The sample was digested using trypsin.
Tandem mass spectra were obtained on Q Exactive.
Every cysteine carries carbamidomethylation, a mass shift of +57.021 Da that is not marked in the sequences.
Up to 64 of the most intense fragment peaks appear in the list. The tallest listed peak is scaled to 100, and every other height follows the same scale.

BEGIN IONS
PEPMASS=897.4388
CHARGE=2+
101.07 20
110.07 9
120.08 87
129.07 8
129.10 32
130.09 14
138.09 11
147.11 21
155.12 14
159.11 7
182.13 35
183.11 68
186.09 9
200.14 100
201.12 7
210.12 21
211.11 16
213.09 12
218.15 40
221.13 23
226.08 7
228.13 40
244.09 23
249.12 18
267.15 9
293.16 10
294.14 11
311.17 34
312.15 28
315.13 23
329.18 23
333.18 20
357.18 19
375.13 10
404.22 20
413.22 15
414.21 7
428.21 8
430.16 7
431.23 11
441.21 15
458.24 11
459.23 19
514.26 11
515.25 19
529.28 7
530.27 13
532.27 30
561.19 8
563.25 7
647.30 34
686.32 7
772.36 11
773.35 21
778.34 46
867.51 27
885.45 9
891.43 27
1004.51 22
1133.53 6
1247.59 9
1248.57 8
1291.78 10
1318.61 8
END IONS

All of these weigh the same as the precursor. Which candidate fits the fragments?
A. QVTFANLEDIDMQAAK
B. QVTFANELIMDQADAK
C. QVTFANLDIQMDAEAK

It's B: QVTFANELIMDQADAK. Looking at matched b and y ions, we get 8 for A, 12 for B and 7 for C.

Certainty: secure
Matched peaks: 101.07 -> a1, 120.08 -> imm. F, 129.10 -> y1-18, 130.09 -> y1-17, 147.11 -> y1, 186.09 -> internal AN, 200.14 -> a2, 201.12 -> y2-17, 210.12 -> b2-18, 211.11 -> b2-17, 218.15 -> y2, 221.13 -> internal TF-28, 226.08 -> internal NE-18, 228.13 -> b2, 244.09 -> internal NE, 249.12 -> internal TF, 311.17 -> b3-18, 312.15 -> b3-17, 315.13 -> internal ANE, 329.18 -> b3, 333.18 -> y3, 357.18 -> internal NEL, 375.13 -> internal MDQ, 404.22 -> y4, 428.21 -> internal ANEL, 430.16 -> internal DQAD, 458.24 -> b4-18, 459.23 -> b4-17, 514.26 -> y5-18, 515.25 -> y5-17, 529.28 -> b5-18, 530.27 -> b5-17, 532.27 -> y5, 647.30 -> y6, 772.36 -> b7-18, 773.35 -> b7-17, 778.34 -> y7, 885.45 -> b8-18, 891.43 -> y8, 1004.51 -> y9, 1247.59 -> y11